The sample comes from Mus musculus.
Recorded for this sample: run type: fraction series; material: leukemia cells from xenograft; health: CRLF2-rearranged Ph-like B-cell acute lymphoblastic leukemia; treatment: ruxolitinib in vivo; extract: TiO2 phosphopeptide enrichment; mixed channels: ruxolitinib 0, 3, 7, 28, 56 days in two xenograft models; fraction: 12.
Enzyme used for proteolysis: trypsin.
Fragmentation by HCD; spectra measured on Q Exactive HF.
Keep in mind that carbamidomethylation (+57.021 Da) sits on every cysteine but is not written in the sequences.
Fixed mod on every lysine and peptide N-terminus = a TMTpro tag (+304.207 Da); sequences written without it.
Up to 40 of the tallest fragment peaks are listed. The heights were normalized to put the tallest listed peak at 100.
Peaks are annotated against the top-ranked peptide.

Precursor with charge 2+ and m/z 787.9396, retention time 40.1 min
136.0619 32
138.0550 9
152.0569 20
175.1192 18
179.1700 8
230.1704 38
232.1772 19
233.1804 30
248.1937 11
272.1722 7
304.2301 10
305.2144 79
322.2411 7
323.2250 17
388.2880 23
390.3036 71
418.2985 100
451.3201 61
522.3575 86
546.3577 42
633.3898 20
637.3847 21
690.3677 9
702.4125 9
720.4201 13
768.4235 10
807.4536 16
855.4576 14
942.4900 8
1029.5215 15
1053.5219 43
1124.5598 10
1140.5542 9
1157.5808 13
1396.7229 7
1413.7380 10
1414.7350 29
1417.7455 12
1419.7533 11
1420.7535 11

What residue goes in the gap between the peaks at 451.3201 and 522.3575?
A residue mass of 71.0371, that of alanine (A), matches the observed gap of 71.0374.

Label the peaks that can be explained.
418.2985 [b1], 522.3575 [y2], 305.2144 [tag ion], 390.3036 [a1], 451.3201 [y1], 1053.5219 [b7], 546.3577 [b2], 637.3847 [y3], 633.3898 [b3], 807.4536 [b5], 1029.5215 [y7], 855.4576 [y5], 1157.5808 [y8], 720.4201 [b4], 1124.5598 [b8], 768.4235 [y4], 1140.5542 [y8-NH3], 702.4125 [b4-H2O], 942.4900 [y6]

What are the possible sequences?
IQSSSMDAK
Estimated probability: 0.99

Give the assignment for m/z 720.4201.
The peak at m/z 720.4201 belongs to b4, i.e. the first 4 residues (IQSS), charge 1+.

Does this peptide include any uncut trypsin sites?
The peptide contains none.

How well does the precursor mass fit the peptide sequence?
Error in ppm: +1.0 (calculated m/z 787.9388).

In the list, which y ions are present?
y1, y2, y3, y4, y5, y6, y7 and y8.